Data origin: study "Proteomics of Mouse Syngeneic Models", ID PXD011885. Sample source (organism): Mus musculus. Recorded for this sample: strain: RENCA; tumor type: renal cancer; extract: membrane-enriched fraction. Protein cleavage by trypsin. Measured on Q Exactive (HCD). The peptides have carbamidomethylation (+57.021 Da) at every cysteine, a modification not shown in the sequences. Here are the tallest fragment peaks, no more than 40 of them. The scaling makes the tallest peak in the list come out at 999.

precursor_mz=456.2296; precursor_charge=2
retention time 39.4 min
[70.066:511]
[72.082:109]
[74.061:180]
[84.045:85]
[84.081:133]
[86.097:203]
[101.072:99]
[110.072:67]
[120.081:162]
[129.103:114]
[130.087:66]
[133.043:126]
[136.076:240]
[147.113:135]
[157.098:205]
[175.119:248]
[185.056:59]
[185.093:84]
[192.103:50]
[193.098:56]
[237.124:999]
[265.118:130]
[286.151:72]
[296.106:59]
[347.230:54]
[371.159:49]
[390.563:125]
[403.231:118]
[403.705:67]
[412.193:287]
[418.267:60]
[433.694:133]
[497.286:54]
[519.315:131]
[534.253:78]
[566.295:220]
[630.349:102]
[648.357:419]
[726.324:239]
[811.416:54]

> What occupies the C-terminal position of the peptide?
The residue is arginine (R).

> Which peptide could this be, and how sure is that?
1. TYITEER - 0.90

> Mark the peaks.
175.119 -> y(1), 534.253 -> y(4), 265.118 -> b(2), 286.151 -> y(2)-H2O, 74.061 -> a(1), 237.124 -> a(2), 84.045 -> imm E-H2O, 86.097 -> imm L/I, 136.076 -> imm Y

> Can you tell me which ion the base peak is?
The signal at m/z 237.124 corresponds to a(2), namely the first 2 residues (TY), charge 1+, minus CO.